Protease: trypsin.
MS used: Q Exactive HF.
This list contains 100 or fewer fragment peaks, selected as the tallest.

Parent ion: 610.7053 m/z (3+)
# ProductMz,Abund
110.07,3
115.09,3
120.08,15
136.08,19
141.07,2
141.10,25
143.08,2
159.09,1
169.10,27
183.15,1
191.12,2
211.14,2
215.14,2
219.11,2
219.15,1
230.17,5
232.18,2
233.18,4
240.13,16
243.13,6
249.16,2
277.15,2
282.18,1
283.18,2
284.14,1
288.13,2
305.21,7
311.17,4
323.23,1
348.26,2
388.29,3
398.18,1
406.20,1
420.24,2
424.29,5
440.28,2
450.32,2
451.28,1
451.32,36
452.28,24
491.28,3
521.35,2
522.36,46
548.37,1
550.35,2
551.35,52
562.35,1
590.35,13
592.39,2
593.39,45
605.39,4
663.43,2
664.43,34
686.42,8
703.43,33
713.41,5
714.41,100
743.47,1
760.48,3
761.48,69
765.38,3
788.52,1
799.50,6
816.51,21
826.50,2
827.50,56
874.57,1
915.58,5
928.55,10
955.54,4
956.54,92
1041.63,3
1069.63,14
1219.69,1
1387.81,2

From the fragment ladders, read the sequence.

The precursor, m/z 610.7053 with charge state 3+, has neutral mass 1829.094 Da.

Starting from water plus a proton (19.018), the y series reads from the C-terminus:
y1 451.32: +432.30 = K(+304.21)
y2 522.36: +71.04 = A
y3 593.39: +71.03 = A
y4 664.43: +71.04 = A
y5 761.48: +97.05 = P
y6 874.57: +113.09 = L/I
Remaining mass between the last y ion and MH+: 955.53 = an open gap

b series, read from the N-terminus, beginning at a proton (1.007):
b1 452.28: +451.27 = F with the terminal +304.21
b2 551.35: +99.07 = V
b3 714.41: +163.06 = Y
b4 827.50: +113.09 = L/I
b5 956.54: +129.04 = E
b6 1069.63: +113.09 = L/I

The sequence assigned to this spectrum is (tmtpro)-FVYLELPAAAK(tmtpro), and its computed mass is 1829.095 Da. The steps do not tell L from I, so the letters chosen there are not shown by the ladders.

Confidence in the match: 0.99
Matched peaks: internal-AA-CO (115.09); F immonium (120.08); Y immonium (136.08); internal-PA-CO (141.10); internal-AA (143.08); internal-PA (169.10); internal-LP-CO (183.15); internal-LP (211.14); internal-LE-CO (215.14); internal-PAA (240.13); internal-LE (243.13); internal-YL-CO (249.16); internal-YL (277.15); internal-LPA (282.18); cleaved tag (305.21); internal-PAAA (311.17); internal-YLE (406.20); a1 (424.29); y1 (451.32); b1 (452.28); y2 (522.36); b2 (551.35); y3 (593.39); y4 (664.43); a3 (686.42); b3 (714.41); y5 (761.48); a4 (799.50); b4 (827.50); y6 (874.57); a5 (928.55); b5 (956.54); a6 (1041.63); b6 (1069.63); b8-H2O (1219.69)